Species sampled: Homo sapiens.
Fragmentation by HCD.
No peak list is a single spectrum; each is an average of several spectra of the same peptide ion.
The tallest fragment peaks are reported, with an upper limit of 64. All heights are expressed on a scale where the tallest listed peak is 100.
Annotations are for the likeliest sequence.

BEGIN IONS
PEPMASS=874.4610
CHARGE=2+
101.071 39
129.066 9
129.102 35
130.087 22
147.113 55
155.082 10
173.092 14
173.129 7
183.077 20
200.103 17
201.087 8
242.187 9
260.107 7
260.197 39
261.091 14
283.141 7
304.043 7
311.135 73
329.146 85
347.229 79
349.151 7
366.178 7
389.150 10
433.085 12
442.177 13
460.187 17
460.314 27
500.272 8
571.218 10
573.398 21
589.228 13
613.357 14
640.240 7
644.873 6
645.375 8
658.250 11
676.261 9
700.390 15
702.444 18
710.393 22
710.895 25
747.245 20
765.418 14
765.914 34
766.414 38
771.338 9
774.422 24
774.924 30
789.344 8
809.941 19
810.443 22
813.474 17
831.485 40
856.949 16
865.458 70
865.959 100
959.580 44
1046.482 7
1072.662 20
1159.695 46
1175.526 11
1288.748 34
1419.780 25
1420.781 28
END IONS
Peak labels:
ion	m/z
y1	147.11
y2	260.20
y3	347.23
y4	460.31
y5	573.40
y6	702.44
y7	831.49
y8	959.58
y9	1072.66
y10	1159.70
y11	1288.75
y11²⁺	644.87
y12	1419.78
y12²⁺	710.39
y13²⁺	774.42
y14²⁺	809.94
b2	201.09
b3	329.15
b4	460.19
b5	589.23
b6	676.26
b7	789.34
b9	1046.48
b10	1175.53
y1-H2O	129.10
y1-NH3	130.09
y2-H2O	242.19
y7-H2O	813.47
y13-H2O²⁺	765.42
y13-NH3²⁺	765.91
b2-H2O	183.08
b3-H2O	311.14
b4-H2O	442.18
b5-H2O	571.22
b6-H2O	658.25
b7-H2O	771.34
a2	173.09
parent-H2O²⁺	865.46
int. AQ	200.10
int. QM	260.11
int. ME	261.09
int. QME	389.15
int. LKEE	500.27
Q immonium	101.07
y11²⁺ iso1	645.38
y12²⁺ iso1	710.90
y13-NH3²⁺ iso1	766.41
y13²⁺ iso1	774.92
y14²⁺ iso1	810.44
parent-H2O²⁺ iso1	865.96
y12 iso1	1420.78
Suggested sequence: EAQMESLKEELLSLK
Posterior probability: 99%
Also possible: none in contention
PTMs: none
Formula: C75H130N18O27S
Calculated mass: 1746.9074 Da
From protein: Keratin, type I cuticular Ha3-II (KRT33B, Q14525)
Location: 177-191
Species: Homo sapiens
Residues the ladder does not order: none